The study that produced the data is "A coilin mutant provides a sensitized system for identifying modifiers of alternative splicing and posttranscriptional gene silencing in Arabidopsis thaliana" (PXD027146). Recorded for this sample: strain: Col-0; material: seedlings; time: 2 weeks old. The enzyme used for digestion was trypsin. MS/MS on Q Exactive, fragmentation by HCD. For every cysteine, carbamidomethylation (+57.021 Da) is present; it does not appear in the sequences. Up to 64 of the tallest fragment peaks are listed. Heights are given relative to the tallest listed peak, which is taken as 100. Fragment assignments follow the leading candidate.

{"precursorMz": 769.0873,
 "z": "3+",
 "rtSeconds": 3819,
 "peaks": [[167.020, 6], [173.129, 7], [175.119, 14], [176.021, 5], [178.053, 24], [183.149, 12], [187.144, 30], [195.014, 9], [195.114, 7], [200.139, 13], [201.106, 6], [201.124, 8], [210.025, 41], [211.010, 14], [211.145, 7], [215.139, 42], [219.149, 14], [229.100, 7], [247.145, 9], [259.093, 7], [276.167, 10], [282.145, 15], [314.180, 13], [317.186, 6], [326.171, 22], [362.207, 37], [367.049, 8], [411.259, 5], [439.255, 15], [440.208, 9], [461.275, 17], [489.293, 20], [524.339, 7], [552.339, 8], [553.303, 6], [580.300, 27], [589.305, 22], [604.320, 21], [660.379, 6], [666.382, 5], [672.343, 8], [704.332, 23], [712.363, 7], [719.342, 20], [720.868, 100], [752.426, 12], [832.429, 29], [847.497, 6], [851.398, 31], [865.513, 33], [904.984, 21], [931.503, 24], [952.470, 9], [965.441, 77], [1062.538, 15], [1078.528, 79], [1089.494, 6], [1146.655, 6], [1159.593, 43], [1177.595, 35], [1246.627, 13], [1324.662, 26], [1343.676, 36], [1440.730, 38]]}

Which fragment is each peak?
175.119 y1
200.139 b2
282.145 PPS internal
314.180 b3
326.171 PLD internal
439.255 PLDL internal
489.293 y3
552.339 PLDLL internal
580.300 y9^2+
604.320 y4
672.343 y11^2+
719.342 y5
720.868 y12^2+
752.426 b7
832.429 y6
847.497 b8-H2O
865.513 b8
931.503 y7
1062.538 y8
1146.655 b11
1159.593 y9
1246.627 y10
1343.676 y11
1440.730 y12

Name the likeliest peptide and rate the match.
- AKNPLDLLPPSPMVLDDWKR	0.99

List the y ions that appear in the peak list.
y1, y3, y4, y5, y6, y7, y8, y9, y10, y11 and y12.

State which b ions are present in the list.
b2, b3, b7, b8 and b11.

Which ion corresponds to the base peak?
The ion y12^2+ gives the peak at m/z 720.868; it corresponds to the last 12 residues (PPSPMVLDDWKR), charge 2+.

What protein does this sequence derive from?
Probable elongation factor 1-gamma 1 (At1g09640, O04487), residues 254 to 273; number of other genes with the same peptide: 4.